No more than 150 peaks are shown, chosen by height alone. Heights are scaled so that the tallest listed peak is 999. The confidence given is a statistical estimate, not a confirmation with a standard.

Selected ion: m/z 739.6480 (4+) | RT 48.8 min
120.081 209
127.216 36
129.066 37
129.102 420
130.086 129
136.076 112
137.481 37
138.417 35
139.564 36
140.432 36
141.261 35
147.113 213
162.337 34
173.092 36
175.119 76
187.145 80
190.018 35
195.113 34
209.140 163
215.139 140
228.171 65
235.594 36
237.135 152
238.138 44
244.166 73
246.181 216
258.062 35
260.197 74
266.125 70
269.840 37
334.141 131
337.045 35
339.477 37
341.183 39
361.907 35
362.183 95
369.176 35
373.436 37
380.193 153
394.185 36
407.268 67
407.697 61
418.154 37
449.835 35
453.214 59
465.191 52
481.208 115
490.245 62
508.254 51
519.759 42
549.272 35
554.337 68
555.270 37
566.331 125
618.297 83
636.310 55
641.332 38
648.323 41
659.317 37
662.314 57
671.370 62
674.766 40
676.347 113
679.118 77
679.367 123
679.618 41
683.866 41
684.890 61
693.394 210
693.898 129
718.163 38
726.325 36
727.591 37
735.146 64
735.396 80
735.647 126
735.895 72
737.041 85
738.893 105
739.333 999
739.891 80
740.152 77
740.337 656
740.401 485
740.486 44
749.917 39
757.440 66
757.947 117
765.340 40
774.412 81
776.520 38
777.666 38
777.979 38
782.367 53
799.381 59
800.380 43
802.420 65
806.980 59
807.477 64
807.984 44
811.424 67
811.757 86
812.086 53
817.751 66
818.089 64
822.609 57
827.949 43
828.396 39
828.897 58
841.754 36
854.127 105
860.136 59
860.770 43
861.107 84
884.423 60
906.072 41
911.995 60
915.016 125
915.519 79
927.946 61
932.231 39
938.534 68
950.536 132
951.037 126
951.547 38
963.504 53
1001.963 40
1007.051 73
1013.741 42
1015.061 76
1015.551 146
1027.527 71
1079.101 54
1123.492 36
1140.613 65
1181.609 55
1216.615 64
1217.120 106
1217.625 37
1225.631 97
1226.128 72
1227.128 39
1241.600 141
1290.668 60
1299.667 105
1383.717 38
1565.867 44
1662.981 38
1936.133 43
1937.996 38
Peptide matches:
1. ELHQQYKEASEVKPPRDITAEFLVK	99%
PTMs: none
Theoretical neutral mass: 2954.5502 Da
Bond coverage: 16 of 24
Protein: Lysine-specific histone demethylase 1A (KDM1A, O60341)
Location: 457-481
Taxon: Homo sapiens
Measured neutral mass: 2954.563 Da
Residues the ladder does not order: E1-L2, S10-E11, P14-I18, T19-A20, F22-L23
Peak identities:
147.113  y1 +K
246.181  y2 +V
807.477  y7
693.394  y12(2+)
757.440  y13(2+) +K
806.980  y14(2+) +V
915.016  y16(2+) +SE
950.536  y17(2+) +A
1015.061  y18(2+) +E
1079.101  y19(2+) +K
679.118  y23(4+)
380.193  b3 +ELH
508.254  b4 +Q
636.310  b5 +Q
799.381  b6 +Y
774.412  b20(3+)
1225.631  b21(2+) +E
129.102  y1-H2O
130.086  y1-NH3
228.171  y2-H2O
684.890  y12-NH3(2+)
362.183  b3-H2O
490.245  b4-H2O
618.297  b5-H2O
519.759  b8-H2O(2+)
555.270  b9-H2O(2+)
1216.615  b21-H2O(2+)
1217.120  b21-NH3(2+)
1290.668  b22-NH3(2+)
215.139  a2
735.146  precursor-H2O(4+)
735.396  precursor-NH3(4+)
394.185  int. HQQ
549.272  int. QYKE
120.081  imm(F)
136.076  imm(Y)
679.367  y23(4+)+i
679.618  y23(4+)+2i
693.898  y12(2+)+i
735.647  precursor-NH3(4+)+i
735.895  precursor-NH3(4+)+2i
757.947  y13(2+)+i
800.380  b6+i
915.519  y16(2+)+i
951.037  y17(2+)+i
951.547  y17(2+)+2i
1217.625  b21-NH3(2+)+i
1226.128  b21(2+)+i

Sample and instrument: In terms of species, the sample is from Homo sapiens. Sample details: clinical group: histologically normal; time: fetal; material: ovary; extract: basic reversed-phase peptide fractionation; method: basic reversed-phase fractionation, LTQ Orbitrap Elite; fraction: 24. For digestion, trypsin was used. Frag. method: HCD.